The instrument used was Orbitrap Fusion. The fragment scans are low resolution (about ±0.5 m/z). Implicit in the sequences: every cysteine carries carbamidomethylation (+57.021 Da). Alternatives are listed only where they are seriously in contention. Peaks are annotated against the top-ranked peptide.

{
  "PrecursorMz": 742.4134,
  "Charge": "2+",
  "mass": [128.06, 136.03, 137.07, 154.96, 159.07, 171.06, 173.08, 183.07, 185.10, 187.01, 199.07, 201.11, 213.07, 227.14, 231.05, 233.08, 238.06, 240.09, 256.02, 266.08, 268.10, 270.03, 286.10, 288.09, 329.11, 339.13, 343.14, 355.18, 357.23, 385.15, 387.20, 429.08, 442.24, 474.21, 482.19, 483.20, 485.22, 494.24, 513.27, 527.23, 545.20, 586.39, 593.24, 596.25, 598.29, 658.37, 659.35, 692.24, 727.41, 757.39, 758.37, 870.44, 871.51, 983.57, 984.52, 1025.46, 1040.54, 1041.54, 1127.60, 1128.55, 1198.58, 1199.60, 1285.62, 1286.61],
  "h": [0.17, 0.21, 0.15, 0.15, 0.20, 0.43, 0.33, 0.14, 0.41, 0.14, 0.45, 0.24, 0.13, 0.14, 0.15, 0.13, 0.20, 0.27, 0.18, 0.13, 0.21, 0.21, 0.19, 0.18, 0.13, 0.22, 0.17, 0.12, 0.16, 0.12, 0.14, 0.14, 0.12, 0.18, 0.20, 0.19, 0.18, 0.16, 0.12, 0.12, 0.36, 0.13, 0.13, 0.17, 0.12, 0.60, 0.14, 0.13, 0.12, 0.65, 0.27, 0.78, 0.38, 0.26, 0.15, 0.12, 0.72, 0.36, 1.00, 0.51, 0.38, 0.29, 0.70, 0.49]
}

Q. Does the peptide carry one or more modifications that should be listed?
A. Yep: a heavy SILAC label on R15.

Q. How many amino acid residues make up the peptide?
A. Residue count: 15.

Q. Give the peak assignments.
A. 185.10 = y(1) +R(+10); 387.20 = y(3) +AM; 474.21 = y(4) +S; 545.20 = y(5) +A; 658.37 = y(6) +L; 757.39 = y(7) +V; 870.44 = y(8) +L; 983.57 = y(9) +L; 1040.54 = y(10) +G; 1127.60 = y(11) +S; 1198.58 = y(12) +A; 1285.62 = y(13) +S; 199.07 = b(2) +TP; 286.10 = b(3) +S; 357.23 = b(4) +A; 727.41 = b(8); 527.23 = y(5)-H2O; 268.10 = b(3)-H2O; 339.13 = b(4)-H2O; 596.25 = b(7)-H2O; 171.06 = a(2); 329.11 = a(4); 659.35 = y(6) iso1; 758.37 = y(7) iso1; 871.51 = y(8) iso1; 984.52 = y(9) iso1; 1041.54 = y(10) iso1; 1128.55 = y(11) iso1; 1199.60 = y(12) iso1; 1286.61 = y(13) iso1

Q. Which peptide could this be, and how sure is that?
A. TPSASGLLVLASAMR(+10) (almost certain)

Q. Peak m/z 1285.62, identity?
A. The peak at m/z 1285.62 is the ion y(13), which here means the last 13 residues (SASGLLVLASAMR), charge 1+.

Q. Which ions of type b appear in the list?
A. b2, b3, b4 and b8.

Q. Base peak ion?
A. m/z 1127.60 represents y(11), namely the last 11 residues (SGLLVLASAMR), charge 1+.

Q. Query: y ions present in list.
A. y1, y3, y4, y5, y6, y7, y8, y9, y10, y11, y12 and y13.